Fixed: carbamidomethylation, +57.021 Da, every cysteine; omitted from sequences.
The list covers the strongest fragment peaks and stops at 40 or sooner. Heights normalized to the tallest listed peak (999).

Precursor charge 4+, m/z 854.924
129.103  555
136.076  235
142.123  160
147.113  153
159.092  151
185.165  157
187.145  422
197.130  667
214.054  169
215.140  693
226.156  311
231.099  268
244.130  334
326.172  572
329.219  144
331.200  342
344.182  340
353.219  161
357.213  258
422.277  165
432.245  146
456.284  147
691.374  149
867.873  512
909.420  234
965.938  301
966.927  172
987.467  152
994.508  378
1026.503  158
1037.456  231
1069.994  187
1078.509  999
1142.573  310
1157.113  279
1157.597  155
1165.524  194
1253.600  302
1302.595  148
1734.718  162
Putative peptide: ITEISGVIVSFDPKPVPGDWNGAGAHCNYSTK, fairly confident, 90%
Formula: C152H230N40O48S; Calculated monoisotopic mass: 3415.6507 Da; Source protein: Glutamine synthetase cytosolic isozyme 1-3 (GLN1-3, Q9LVI8); Residues whose order the peaks leave open: I1-T2, S5-I8, V9-D12, P13-K14, P15-V16, P17-N21, G22-A23, G24-T31
Labelled peaks:
129.103  555 <y1-H2O>
136.076  235 <imm. Y>
142.123  160 <unassigned>
147.113  153 <y1>
159.092  151 <y3-H2O++>
185.165  157 <unassigned>
187.145  422 <a2>
197.130  667 <b2-H2O>
214.054  169 <unassigned>
215.140  693 <b2>
226.156  311 <internal PK>
231.099  268 <internal TE>
244.130  334 <internal SGV>
326.172  572 <b3-H2O>
329.219  144 <unassigned>
331.200  342 <unassigned>
344.182  340 <b3>
353.219  161 <unassigned>
357.213  258 <internal ISGV>
422.277  165 <internal PKPV>
432.245  146 <unassigned>
456.284  147 <unassigned>
691.374  149 <unassigned>
867.873  512 <y16++>
909.420  234 <unassigned>
965.938  301 <y18++>
966.927  172 <unassigned>
987.467  152 <y28+++>
994.508  378 <unassigned>
1026.503  158 <unassigned>
1037.456  231 <y9>
1069.994  187 <y20-NH3++>
1078.509  999 <y20++>
1142.573  310 <unassigned>
1157.113  279 <unassigned>
1157.597  155 <unassigned>
1165.524  194 <y11>
1253.600  302 <unassigned>
1302.595  148 <y24++>
1734.718  162 <y16>

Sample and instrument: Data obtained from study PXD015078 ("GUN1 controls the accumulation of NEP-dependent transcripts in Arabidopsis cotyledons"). The origin of the sample is Arabidopsis thaliana. The enzyme used for digestion was trypsin. The instrument was Q Exactive.